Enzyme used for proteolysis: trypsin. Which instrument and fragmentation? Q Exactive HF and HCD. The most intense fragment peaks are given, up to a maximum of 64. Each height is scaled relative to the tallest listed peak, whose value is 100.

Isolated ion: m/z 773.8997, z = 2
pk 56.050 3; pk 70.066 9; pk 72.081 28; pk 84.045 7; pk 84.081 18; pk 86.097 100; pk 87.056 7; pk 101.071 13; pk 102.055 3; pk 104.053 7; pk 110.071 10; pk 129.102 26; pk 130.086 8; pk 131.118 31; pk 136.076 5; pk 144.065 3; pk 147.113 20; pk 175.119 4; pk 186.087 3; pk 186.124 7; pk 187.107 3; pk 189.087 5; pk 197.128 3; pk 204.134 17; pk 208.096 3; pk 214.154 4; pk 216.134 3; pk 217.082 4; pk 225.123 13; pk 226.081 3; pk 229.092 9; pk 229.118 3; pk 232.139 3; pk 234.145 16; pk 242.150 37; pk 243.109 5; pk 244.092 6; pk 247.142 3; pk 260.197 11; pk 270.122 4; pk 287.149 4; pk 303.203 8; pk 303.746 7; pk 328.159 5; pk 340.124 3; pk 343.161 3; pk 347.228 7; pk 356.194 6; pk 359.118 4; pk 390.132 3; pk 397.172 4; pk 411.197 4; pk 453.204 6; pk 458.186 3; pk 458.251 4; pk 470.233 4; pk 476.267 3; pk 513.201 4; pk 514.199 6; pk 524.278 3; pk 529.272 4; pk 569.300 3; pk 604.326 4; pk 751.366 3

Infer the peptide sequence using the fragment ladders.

The precursor, m/z 773.8997 with charge state 2+, has neutral mass 1545.785 Da.

Here is the y series, read from the C-terminus and starting from water plus a proton (19.018):
y1 147.113: +128.095 = K
y2 234.145: +87.032 = S
y3 347.228: +113.083 = L/I
y4 476.267: +129.039 = E
y5 604.326: +128.059 = Q
y6 751.366: +147.040 = M(+15.99)
Intact peptide (MH+) less the final y ion: 795.43 = a stretch of undetermined residues

Starting from a proton (1.007), the b series reads from the N-terminus:
b2 242.150: +241.143 = maybe L/I + Q; order not shown
b3 356.194: +114.044 = N
b4 470.233: +114.039 = N
b5 569.300: +99.067 = V

Between the cleavages of b 569.300 and y 751.366, by the precursor mass: 227.13 = maybe A + R, or L/I + N, or Q + V; order not shown

Combined: <gap 241.143>NNV<gap 227.13>M[Oxidation]QELSK. These steps give only the mass of each gap. Any L could be I.

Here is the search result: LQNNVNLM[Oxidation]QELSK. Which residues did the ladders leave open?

241.143 = LQ (calculated 241.143)
227.13 = NL (calculated 227.127)
Calculated mass 1545.782 Da; observed 1545.785 Da.

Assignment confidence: 0.99
Explained peaks: 147.113 is y1 +K, 234.145 is y2 +S, 347.228 is y3 +L, 476.267 is y4 +E, 604.326 is y5 +Q, 751.366 is y6 +M[Oxidation], 242.150 is b2 +LQ, 356.194 is b3 +N, 470.233 is b4 +N, 569.300 is b5 +V, 129.102 is y1-H2O, 130.086 is y1-NH3, 216.134 is y2-H2O, 225.123 is b2-NH3, 453.204 is b4-NH3, 214.154 is a2, 229.092 is internal-NN, 243.109 is internal-QN, 328.159 is internal-NNV, 72.081 is imm V, 84.045 is imm E-H2O, 84.081 is imm K-NH3, 86.097 is imm L/I, 87.056 is imm N, 101.071 is imm Q, 102.055 is imm E, 104.053 is imm M